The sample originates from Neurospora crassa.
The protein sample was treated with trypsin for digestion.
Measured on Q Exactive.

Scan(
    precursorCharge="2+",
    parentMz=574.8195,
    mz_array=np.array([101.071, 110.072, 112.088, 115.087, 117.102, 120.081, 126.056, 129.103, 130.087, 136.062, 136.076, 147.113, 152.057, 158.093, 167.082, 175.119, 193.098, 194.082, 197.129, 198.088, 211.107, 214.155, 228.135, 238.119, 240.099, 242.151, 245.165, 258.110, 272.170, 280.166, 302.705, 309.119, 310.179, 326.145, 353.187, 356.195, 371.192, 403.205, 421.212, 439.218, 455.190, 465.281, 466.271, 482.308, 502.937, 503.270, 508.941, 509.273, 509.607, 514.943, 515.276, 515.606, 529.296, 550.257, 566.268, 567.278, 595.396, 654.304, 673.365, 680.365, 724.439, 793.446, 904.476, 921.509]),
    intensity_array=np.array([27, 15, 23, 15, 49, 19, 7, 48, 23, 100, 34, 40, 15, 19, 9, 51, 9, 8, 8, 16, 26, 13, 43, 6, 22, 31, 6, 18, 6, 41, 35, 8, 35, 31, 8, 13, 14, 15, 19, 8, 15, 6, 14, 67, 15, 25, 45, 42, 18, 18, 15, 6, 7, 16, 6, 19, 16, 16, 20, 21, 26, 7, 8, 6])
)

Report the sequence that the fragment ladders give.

The uncharged mass of the precursor at m/z 574.8195 (2+) is 1147.624 Da.

From the C-terminus, the y series, with water plus one proton (19.018) as its origin:
y1 147.113: +128.095 = K
y2 310.179: +163.066 = Y
y3 439.218: +129.039 = E
y4 567.278: +128.060 = Q
y5 680.365: +113.087 = L/I
y6 793.446: +113.081 = L/I
y7 921.509: +128.063 = Q
End of the y ladder to MH+: 227.12 = a gap (could be A + R, or L/I + N, or Q + V, in either order)

Reading from the N-terminal end, the b series starts at a proton (1.007):
b2 228.135: +227.128 = a gap (could be A + R, or L/I + N, or Q + V, in either order)
b3 356.195: +128.060 = Q

Together the steps give (227.128 Da)QLLQEYK, with each open stretch written as its mass. Mass does not tell L from I, so L stands for either.

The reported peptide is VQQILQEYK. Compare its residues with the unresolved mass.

227.128 Da is VQ, whose residues add up to 227.127.
The peptide's calculated mass is 1147.624 Da.

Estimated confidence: high
Peak identities:
ion	m/z
imm. Q	101.07
y1-H2O+	129.10
y1-NH3+	130.09
imm. Y	136.08
y1+	147.11
b2-NH3+	211.11
b2+	228.14
y2+	310.18
b3+	356.20
int LQE	371.19
y3-H2O+	421.21
y3+	439.22
y4-NH3+	550.26
y4+	567.28
y5+	680.37
y6+	793.45
y7-NH3+	904.48
y7+	921.51